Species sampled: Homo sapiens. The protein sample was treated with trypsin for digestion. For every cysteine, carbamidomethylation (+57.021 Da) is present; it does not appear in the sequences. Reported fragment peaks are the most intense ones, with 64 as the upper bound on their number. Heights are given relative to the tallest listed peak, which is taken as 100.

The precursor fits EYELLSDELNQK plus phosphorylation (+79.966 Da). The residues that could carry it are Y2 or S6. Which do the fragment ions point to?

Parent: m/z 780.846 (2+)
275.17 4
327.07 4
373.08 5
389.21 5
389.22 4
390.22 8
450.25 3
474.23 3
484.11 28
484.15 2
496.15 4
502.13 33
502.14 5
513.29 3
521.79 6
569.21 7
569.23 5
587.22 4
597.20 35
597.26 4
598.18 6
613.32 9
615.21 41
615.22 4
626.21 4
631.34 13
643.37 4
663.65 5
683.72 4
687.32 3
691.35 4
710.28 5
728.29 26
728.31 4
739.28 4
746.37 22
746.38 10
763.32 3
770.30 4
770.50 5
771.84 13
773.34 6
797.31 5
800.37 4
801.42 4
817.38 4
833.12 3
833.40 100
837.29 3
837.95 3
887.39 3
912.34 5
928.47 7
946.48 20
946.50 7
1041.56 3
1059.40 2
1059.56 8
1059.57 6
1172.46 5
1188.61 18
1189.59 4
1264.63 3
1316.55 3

Y2 is the site: EY[Phospho]ELLSDELNQK. Judged by b3 at 502.13, b4 at 615.21 and y7 at 833.40, the fit is to Y2 and not to S6.

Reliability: very strong, 99%
Matched peaks: 833.40 is y7, 615.21 is b4, 597.20 is b4-18, 502.13 is b3, 484.11 is b3-18, 728.29 is b5, 746.37 is y6, 946.48 is y8, 1188.61 is y10, 771.84 is p-18^2, 631.34 is y5, 928.47 is y8-18, 1059.57 is y9, 912.34 is b7-18, 373.08 is b2, 710.28 is b5-18, 797.31 is b6-18, 389.21 is y3, 1172.46 is b9, 275.17 is y2, 587.22 is a4, 1041.56 is y9-18, 1059.40 is b8